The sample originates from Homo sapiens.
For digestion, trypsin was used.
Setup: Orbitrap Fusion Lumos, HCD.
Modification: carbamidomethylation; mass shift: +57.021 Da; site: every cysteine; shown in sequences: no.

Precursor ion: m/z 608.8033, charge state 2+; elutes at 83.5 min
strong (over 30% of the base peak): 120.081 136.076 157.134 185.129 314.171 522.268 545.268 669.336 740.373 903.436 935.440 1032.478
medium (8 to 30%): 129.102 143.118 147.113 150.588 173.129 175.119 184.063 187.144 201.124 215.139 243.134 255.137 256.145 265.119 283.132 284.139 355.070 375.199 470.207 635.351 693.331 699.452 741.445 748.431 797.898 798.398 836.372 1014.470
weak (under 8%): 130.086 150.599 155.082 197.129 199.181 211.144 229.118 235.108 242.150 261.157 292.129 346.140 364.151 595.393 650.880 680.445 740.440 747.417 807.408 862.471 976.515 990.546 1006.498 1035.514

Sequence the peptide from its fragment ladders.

A neutral mass of 1215.592 Da follows from the precursor at m/z 608.8033 with charge 2+.

y series | from C-terminus | start H2O + H+ (19.018):
y1 175.119: +156.101 = R
y3 375.199: +200.080 = maybe A + E; order not shown
y4 522.268: +147.069 = F
y5 669.336: +147.068 = F
y6 740.373: +71.037 = A
y7 903.436: +163.063 = Y
y8 1032.478: +129.042 = maybe E
Gap between the last y ion and the whole peptide (MH+): 184.12 = maybe A + L/I; order not shown

The b-ion series, read from the N-terminus, with a start of 1.007 (one proton):
b2 185.129: +184.122 = maybe A + L/I; order not shown
b3 314.171: +129.042 = maybe E

That gives <184.122><129.042>YAFF<200.080>R; these steps do not settle the rest.

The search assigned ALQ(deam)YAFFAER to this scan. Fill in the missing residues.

The gap of 184.122 is AL, calculated 184.121.
The gap of 129.042 is Q(deam), calculated 129.043.
The gap of 200.080 is AE, calculated 200.080.
The whole peptide comes to 1215.592 Da, against 1215.592 measured.

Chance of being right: 99%
Peak assignments: [(175.119, "y1"), (375.199, "y3"), (522.268, "y4"), (669.336, "y5"), (740.373, "y6"), (903.436, "y7"), (1032.478, "y8"), (185.129, "b2"), (314.171, "b3"), (1014.470, "y8-H2O"), (157.134, "a2"), (215.139, "internal LQ(deam)-CO"), (235.108, "internal YA"), (243.134, "internal LQ(deam)"), (364.151, "internal Q(deam)YA"), (120.081, "Imm-F"), (136.076, "Imm-Y")]